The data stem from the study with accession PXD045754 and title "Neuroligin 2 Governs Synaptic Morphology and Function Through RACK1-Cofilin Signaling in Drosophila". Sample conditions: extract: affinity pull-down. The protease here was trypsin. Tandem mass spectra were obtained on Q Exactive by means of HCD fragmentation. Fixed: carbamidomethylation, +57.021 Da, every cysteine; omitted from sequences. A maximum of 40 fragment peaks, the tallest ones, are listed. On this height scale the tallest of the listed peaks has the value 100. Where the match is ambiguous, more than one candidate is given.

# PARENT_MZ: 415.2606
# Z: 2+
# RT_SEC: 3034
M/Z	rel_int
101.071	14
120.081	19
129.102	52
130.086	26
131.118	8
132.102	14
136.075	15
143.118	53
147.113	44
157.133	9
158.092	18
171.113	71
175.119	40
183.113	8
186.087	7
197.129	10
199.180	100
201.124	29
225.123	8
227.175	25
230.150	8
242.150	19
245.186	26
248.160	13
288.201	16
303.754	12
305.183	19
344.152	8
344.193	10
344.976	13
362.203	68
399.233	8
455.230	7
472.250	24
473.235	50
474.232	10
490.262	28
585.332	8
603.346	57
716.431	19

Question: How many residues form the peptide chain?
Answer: 8 residues long.

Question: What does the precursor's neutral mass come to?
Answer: Take the m/z, subtract 1.00728, multiply what remains by 2, and you get 828.507 Da.

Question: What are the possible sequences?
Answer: ILIQGGTK - 99%

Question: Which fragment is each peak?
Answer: 101.071 = imm(Q), 129.102 = y1-H2O, 130.086 = y1-NH3, 147.113 = y1, 158.092 = int(QG-CO), 186.087 = int(QG), 199.180 = a2, 227.175 = b2, 230.150 = y2-H2O, 242.150 = int(IQ), 248.160 = y2, 305.183 = y3, 344.193 = y4-H2O, 362.203 = y4, 472.250 = y5-H2O, 473.235 = y5-NH3, 490.262 = y5, 585.332 = y6-H2O, 603.346 = y6, 716.431 = y7

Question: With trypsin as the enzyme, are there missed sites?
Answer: None.

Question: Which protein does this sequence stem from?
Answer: dihydrolipoyllysine-residue acetyltransferase (Dlat, Q9VM14), residues 137 to 144.

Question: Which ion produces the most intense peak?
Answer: m/z 199.180 represents a2, namely the first 2 residues (IL), charge 1+, minus CO.

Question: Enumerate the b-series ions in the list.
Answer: b2.